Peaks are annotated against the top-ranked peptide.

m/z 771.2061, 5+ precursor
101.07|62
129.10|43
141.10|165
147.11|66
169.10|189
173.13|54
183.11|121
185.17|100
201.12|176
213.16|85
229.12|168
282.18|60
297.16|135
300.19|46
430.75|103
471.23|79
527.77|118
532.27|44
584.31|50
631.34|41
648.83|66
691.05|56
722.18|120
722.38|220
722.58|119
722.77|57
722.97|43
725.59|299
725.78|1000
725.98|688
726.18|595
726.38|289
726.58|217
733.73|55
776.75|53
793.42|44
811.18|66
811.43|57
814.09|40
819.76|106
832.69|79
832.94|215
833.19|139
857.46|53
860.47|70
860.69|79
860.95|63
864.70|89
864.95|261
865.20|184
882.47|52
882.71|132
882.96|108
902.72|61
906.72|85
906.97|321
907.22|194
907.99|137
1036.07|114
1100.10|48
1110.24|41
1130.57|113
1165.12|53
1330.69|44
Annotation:
147.11  y1 +K
430.75  y7++
1036.07  y18++
691.05  y18+++
1100.10  y19++ +Q
733.73  y19+++
776.75  y20+++ +E
819.76  y21+++ +E
857.46  y22+++ +L
725.59  y32^5
229.12  b2 +LD
129.10  y1-H2O
201.12  a2
101.07  immonium Q
Hits:
1) LDPAQSASRENLLEEQGSIALRQEQIDNQTRITK (confidence 60%)

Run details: Species sampled: Homo sapiens. Peptides were generated by digestion with trypsin. Frag. method: HCD.